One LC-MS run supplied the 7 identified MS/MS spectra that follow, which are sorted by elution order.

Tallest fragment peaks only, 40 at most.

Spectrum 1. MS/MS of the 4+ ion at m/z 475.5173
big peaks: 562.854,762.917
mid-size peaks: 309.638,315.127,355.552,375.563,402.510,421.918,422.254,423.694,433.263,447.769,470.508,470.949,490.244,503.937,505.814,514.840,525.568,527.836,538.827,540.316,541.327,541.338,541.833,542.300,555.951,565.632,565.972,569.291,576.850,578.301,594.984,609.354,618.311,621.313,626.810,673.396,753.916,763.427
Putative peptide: GIRAKRAKEAAEQDVEK
Conf.: high, 90%
Annotated peaks:
490.24	y4
618.31	y5 +Q
505.81	b9^2
541.34	b10^2 +A
576.85	b11^2 +A
762.92	b14^2 +EQD
753.92	b14-18^2

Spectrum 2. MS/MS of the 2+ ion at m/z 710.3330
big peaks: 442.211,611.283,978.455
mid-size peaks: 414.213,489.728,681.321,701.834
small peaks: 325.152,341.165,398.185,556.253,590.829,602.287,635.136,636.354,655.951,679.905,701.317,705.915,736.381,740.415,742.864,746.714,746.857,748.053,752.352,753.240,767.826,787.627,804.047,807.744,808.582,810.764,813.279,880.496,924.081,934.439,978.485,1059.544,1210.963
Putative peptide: GPWTPEAAVEHPE
Conf.: high, 90%
Annotated peaks:
681.32	y6
752.35	y7 +A
978.46	y9 +PE
489.73	y9^2
341.17	b3 +GPW
442.21	b4 +T
414.21	a4
701.32	precursor-18^2
611.28	PWTPE internal

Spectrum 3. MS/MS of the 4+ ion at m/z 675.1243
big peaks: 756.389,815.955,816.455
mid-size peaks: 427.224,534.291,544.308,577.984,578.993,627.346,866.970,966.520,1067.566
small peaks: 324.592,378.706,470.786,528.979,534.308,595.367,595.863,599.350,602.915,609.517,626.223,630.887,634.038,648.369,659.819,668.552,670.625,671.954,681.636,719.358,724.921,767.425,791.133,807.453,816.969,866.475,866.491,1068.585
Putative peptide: ERELVEPLTPSGEAPNQAHLRILK
Conf.: high, 90%
Annotated peaks:
595.37	y10^2
630.89	y11^2 +A
767.43	y14^2 +SGE
815.96	y15^2 +P
544.31	y15^3
866.48	y16^2 +T
577.98	y16^3
627.35	b5
756.39	b6 +E
427.22	b7^2 +P
966.52	b8 +L
1067.57	b9 +T
534.29	b9^2
719.36	b13^2
807.45	y15-17^2
599.35	a5
670.63	precursor-18^4
595.86	y10^2 M+1
816.46	y15^2 M+1
866.97	y16^2 M+1

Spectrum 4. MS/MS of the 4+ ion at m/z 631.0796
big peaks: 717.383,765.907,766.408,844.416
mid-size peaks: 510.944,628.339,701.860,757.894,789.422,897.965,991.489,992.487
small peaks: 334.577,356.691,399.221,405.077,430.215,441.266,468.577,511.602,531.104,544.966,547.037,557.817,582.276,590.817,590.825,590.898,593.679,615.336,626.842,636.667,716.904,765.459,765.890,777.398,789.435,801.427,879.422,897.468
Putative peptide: (ac)-ATRGTVTDFPGFDGRADAEVLRK
Conf.: high, 90%
Annotated peaks:
557.82	y10^2
615.34	y11^2 +D
717.38	y13^2 +GF
765.91	y14^2 +P
510.94	y14^3
628.34	b6
844.42	b8 +TD
991.49	b9 +F
356.69	b7-17^2
766.41	y14^2 M+1
992.49	b9 M+1

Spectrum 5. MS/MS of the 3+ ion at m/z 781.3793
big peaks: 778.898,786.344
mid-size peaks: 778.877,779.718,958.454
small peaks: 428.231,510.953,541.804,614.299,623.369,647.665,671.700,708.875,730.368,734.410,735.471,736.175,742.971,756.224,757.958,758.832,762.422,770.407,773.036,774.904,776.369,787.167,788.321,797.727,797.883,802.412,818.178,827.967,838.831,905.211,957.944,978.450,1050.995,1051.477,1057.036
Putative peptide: (ac)-AKWGEGDPRWIVEERADATN
Conf.: high, 90%
Annotated peaks:
730.37	y12^2
778.90	y13^2 +P
1051.00	y18^2
428.23	b3 +(ac)-AKW
614.30	b5 +GE
786.34	b7 +GD

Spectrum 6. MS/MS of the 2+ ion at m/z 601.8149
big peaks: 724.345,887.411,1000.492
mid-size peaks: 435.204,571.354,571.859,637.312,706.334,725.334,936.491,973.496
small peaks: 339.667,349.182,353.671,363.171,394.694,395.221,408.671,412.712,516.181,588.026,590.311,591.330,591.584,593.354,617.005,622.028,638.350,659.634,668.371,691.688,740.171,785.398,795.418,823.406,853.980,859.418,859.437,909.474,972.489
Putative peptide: M(ox)RYVASYLLA
Conf.: high, 90%
Annotated peaks:
637.31	b5
724.35	b6 +S
887.41	b7 +Y
1000.49	b8 +L
706.33	b6-18
353.67	b6-18^2
823.41	b7-64
435.20	b7-18^2
936.49	b8-64
859.42	a7

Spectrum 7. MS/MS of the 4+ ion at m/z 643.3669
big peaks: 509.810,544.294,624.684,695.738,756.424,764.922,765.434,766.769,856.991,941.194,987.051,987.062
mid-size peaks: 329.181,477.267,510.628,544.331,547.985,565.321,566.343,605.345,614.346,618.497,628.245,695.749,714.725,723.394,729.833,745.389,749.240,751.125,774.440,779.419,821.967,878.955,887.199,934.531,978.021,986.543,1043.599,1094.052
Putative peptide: GLTTILSATALGFLAHKRGLFVHF
Conf.: high, 90%
Annotated peaks:
764.92	y13^2
547.99	y14^3 +L
856.99	y15^2 +A
605.35	y16^3 +T
986.54	y18^2 +SA
695.74	y19^3 +L
756.42	y13-17^2
934.53	y17-17^2
978.02	y18-17^2
987.05	y18^2 M+1

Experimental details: Sample origin: Mus musculus. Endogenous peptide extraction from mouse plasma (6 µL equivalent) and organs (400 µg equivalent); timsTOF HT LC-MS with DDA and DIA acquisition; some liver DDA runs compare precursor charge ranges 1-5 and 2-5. The sample: material: liver; extract: endogenous peptide extract. These are peptides measured without any protease digest. Measurements were performed with timsTOF HT as the instrument.